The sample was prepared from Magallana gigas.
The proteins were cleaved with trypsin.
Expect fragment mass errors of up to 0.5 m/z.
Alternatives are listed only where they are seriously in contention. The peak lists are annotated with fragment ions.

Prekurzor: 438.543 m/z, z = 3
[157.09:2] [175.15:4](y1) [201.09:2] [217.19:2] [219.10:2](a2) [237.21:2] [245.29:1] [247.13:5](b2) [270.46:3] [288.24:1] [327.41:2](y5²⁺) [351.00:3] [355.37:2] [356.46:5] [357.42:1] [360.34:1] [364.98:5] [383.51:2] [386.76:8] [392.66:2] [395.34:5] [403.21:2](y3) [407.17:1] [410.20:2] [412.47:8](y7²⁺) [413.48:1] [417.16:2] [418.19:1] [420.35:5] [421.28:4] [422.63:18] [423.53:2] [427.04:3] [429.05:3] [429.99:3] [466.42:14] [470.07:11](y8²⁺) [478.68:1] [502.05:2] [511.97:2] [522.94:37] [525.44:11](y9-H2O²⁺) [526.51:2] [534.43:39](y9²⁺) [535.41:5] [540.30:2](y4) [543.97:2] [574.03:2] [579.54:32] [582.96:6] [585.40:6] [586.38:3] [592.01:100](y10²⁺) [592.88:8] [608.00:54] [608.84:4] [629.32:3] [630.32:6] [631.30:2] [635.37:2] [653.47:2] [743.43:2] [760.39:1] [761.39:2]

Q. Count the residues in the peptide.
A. It contains 11 residues.

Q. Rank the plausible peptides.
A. MDEDGILHLDR
Match confidence: 99%
Could also be: n/a

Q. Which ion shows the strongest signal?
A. m/z 592.01 is identified as y10²⁺, representing the last 10 residues (DEDGILHLDR), charge 2+.

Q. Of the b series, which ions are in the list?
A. b2.

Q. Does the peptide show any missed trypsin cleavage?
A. No site was missed.